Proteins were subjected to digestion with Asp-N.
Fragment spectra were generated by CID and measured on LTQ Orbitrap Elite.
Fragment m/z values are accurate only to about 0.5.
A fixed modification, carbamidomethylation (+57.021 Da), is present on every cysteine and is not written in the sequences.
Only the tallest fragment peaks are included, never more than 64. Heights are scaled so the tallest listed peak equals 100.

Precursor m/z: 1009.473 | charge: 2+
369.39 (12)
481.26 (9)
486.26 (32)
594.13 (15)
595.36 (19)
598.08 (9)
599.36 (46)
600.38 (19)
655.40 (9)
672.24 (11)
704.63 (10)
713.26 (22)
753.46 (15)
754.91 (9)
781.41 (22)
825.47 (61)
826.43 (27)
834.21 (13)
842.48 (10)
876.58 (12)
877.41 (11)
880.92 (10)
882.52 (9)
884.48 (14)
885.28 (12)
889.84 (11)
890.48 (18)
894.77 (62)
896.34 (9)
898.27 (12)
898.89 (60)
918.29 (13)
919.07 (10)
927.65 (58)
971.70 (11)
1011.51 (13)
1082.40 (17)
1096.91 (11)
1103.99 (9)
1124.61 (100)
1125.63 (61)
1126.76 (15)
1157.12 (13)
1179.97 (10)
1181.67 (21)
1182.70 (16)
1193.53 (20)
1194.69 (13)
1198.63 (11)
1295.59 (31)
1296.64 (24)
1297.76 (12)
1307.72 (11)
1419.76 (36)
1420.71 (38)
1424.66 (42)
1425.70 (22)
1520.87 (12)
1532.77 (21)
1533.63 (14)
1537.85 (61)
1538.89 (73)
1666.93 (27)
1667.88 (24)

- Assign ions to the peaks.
  481.26 is y4 | 1193.53 is y11 | 1419.76 is y13 +PE | 1532.77 is y14 +L | 894.77 is y16²⁺ +VR | 486.26 is b4 | 599.36 is b5 +L | 825.47 is b7 +PE | 882.52 is b8 +G | 1011.51 is b9 +E | 1124.61 is b10 +L | 1181.67 is b11 +G | 1295.59 is b12 +N | 1424.66 is b13 +E | 1537.85 is b14 +I | 1666.93 is b15 +E | 1520.87 is b14-NH3 | 600.38 is b5+i | 826.43 is b7+i | 1125.63 is b10+i | 1182.70 is b11+i | 1194.69 is y11+i | 1296.64 is b12+i | 1420.71 is y13+i | 1425.70 is b13+i | 1533.63 is y14+i | 1538.89 is b14+i | 1667.88 is b15+i

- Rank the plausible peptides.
  DDVRLPEGELGNEIEEGF
Confidence in the match: 99%

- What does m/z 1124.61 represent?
  Peak m/z 1124.61 -> b10: the first 10 residues (DDVRLPEGEL), charge 1+.

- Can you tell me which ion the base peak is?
  That peak, m/z 1124.61, is b10: the first 10 residues (DDVRLPEGEL), charge 1+.

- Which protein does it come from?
  Eukaryotic translation initiation factor 5A-1 (tif51a, P56289), residues 112 to 129; it is shared, with other genes numbering 1.